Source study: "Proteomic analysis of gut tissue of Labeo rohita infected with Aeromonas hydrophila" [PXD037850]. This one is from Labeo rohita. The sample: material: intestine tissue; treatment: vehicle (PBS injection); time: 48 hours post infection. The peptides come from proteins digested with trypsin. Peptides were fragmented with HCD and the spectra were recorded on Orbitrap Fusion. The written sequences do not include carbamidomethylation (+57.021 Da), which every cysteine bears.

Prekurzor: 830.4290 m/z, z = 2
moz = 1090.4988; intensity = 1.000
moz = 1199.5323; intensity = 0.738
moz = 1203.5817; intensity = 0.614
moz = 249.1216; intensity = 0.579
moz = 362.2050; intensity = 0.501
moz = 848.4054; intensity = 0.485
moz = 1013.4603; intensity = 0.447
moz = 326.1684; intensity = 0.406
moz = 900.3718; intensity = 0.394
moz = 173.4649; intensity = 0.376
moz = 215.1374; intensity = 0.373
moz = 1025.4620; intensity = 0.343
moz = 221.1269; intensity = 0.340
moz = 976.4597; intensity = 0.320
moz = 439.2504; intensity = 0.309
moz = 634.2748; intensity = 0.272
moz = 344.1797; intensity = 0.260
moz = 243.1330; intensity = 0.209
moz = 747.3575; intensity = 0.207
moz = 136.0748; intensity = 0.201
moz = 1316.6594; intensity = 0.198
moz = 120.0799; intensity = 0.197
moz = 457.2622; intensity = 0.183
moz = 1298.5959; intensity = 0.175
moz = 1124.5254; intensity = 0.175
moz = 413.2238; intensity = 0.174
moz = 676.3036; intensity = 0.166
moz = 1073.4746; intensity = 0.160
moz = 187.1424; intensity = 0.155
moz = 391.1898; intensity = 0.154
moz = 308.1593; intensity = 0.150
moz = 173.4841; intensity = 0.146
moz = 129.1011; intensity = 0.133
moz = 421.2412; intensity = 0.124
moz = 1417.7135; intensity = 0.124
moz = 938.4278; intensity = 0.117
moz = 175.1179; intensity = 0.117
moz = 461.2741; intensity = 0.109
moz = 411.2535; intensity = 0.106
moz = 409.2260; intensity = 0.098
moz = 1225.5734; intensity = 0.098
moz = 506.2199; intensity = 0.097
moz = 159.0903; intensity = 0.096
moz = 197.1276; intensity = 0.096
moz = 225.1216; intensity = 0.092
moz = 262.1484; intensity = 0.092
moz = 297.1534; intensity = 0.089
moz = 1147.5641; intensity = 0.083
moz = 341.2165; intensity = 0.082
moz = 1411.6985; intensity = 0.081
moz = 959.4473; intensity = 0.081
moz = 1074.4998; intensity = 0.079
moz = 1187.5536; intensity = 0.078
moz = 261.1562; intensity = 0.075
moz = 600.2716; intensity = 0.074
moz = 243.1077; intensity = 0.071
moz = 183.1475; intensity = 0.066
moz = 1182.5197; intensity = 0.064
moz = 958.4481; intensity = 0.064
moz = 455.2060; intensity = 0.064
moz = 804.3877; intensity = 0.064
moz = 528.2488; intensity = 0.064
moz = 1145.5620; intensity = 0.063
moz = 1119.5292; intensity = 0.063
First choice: ELTLLNQTLQDESR
ID confidence: very strong
Modifications: none
Molecular formula: C69H118N20O27
Theoretical neutral mass: 1658.8475 Da
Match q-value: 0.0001
Protein's organism: Labeo rohita
Observed mass: 1658.843 Da
Interpreted peaks:
  175.1179 y1
  215.1374 a2
  225.1216 b2-H2O
  243.1077 int(NQ)
  243.1330 b2
  262.1484 y2
  326.1684 b3-H2O
  341.2165 int(LLN)
  344.1797 b3
  391.1898 y3
  439.2504 b4-H2O
  457.2622 b4
  506.2199 y4
  634.2748 y5
  747.3575 y6
  848.4054 y7
  958.4481 y8-H2O
  959.4473 y8-NH3
  976.4597 y8
  1073.4746 y9-NH3
  1090.4988 y9
  1203.5817 y10
  1316.6594 y11
  1417.7135 y12
Probably mixed in: TFLVWINEEDHTR, 2+, precursor 830.41. Ions: b2 249.1216, b3 362.2050, y3 413.2238, b4 461.2741, y4 528.2488, y7 900.3718, y8 1013.4603, y9 1199.5323, y10 1298.5959